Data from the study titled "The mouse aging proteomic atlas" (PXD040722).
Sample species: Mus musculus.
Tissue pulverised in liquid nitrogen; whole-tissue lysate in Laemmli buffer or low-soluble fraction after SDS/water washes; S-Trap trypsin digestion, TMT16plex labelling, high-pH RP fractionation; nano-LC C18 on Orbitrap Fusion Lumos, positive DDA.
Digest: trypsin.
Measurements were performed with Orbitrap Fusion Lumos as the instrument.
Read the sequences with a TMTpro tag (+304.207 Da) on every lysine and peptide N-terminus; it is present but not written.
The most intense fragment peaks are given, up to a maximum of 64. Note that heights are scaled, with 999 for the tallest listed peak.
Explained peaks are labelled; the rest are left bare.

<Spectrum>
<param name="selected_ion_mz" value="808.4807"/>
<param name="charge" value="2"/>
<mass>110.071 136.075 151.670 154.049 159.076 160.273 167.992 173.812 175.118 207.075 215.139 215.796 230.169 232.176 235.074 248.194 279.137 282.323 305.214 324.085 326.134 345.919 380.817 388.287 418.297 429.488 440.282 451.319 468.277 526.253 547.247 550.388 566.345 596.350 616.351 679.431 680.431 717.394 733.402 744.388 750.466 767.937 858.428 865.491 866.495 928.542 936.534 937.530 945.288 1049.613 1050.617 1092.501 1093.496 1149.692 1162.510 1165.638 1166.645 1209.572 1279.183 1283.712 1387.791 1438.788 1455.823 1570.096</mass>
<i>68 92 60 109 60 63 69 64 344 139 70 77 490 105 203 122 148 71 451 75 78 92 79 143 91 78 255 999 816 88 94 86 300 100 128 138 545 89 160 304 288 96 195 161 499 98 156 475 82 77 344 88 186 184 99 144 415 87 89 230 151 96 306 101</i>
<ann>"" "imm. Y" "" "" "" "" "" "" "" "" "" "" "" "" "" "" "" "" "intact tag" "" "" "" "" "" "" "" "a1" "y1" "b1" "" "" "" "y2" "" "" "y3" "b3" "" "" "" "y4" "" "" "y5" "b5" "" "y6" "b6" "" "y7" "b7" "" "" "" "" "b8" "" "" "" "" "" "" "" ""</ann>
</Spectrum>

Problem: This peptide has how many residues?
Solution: Residues: 9.

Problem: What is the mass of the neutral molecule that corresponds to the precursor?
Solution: Subtract 1.00728 from the m/z and multiply the result by 2: 1614.947 Da.

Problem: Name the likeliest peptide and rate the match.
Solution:
1) YVLADAIDK (99%)

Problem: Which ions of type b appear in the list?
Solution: b1, b3, b5, b6, b7 and b8.

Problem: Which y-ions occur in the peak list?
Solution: y1, y2, y3, y4, y5, y6 and y7.